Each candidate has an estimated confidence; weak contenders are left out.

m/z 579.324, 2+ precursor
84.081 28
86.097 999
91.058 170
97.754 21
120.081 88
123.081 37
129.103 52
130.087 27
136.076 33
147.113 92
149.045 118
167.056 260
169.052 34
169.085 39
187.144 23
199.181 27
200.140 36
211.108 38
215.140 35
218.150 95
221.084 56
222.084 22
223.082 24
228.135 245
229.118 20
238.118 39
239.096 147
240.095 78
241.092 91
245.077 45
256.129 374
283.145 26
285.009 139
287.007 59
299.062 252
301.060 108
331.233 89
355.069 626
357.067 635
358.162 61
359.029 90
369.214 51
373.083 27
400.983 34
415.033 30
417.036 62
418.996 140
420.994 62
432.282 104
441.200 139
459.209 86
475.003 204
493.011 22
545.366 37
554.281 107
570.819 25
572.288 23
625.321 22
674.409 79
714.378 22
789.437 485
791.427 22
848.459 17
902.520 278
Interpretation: (+27.99)-NIIDELTIAK, probability 0.85
Modifications: formylation on the N-terminus
Elemental formula: C51H88N12O18
Matched intensity: 43%
Bonds covered: 8 of 9
Source protein: Dipeptidyl-peptidase (SAMN05444388_103407, A0A1M5LBB3)
Position in protein: 705-714
Taxon: Flavobacterium johnsoniae
Neutral mass: 1156.633 Da
Interpreted peaks:
y1+ 147.11
y2+ 218.15
y3+ 331.23
y4+ 432.28
y5+ 545.37
y6+ 674.41
y7+ 789.44
y8+ 902.52
b2+ 256.13
b3+ 369.21
y1-H2O+ 129.10
y1-NH3+ 130.09
y2-H2O+ 200.14
b2-H2O+ 238.12
a2+ 228.14
IDE internal 358.16
DELT internal 459.21
Imm-K-NH3 84.08
Imm-L/I 86.10

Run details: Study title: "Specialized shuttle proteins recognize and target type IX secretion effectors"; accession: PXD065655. Sample species: Flavobacterium johnsoniae. Experimental condition: strain: CJ1827 (streptomycin-resistant derivative of ATCC 17061); material: cell lysate; medium: Casitone Yeast Extract (CYE); extract: anti-GFP co-immunoprecipitation after DSSO cross-linking. The digest was prepared with trypsin. Which instrument? Q Exactive Plus. Processing: isotope clusters collapsed and converted to charge 1; other peaks left as measured.